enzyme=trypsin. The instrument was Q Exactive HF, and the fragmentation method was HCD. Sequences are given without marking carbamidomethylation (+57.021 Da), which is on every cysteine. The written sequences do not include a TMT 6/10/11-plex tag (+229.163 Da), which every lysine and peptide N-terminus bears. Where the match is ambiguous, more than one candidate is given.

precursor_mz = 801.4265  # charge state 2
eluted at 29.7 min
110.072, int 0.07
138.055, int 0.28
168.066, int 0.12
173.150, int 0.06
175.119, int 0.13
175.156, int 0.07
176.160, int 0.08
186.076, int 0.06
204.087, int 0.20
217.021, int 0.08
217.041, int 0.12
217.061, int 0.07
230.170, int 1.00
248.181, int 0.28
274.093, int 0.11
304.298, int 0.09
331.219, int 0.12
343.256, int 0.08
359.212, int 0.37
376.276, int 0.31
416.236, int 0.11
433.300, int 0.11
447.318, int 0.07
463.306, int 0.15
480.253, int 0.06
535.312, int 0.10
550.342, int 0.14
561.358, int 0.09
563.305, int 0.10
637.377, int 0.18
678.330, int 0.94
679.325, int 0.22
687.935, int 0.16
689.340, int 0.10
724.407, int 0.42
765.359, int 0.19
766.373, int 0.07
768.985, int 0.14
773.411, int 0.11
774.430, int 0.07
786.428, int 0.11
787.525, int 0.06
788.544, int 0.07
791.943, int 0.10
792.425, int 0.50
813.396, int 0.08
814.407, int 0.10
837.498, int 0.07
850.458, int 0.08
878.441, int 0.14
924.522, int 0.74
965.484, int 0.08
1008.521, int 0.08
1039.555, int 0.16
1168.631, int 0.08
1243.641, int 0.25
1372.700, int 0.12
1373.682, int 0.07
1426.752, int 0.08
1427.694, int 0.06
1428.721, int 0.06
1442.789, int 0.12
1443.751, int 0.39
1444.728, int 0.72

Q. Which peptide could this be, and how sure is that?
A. EGFDSISSSSK - very high

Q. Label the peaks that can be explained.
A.
230.170 → intact tag
678.330 → b4
924.522 → y7
792.425 → precursor-H2O++
724.407 → y5
359.212 → b1
376.276 → y1
1243.641 → y10
765.359 → b5
637.377 → y4
1039.555 → y8
463.306 → y2
878.441 → b6
550.342 → y3
331.219 → a1
416.236 → b2
563.305 → b3
535.312 → a3
850.458 → a6
965.484 → b7
837.498 → y6

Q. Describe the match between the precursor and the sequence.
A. Referenced to the computed m/z of 801.4248, the error is +2.1 ppm.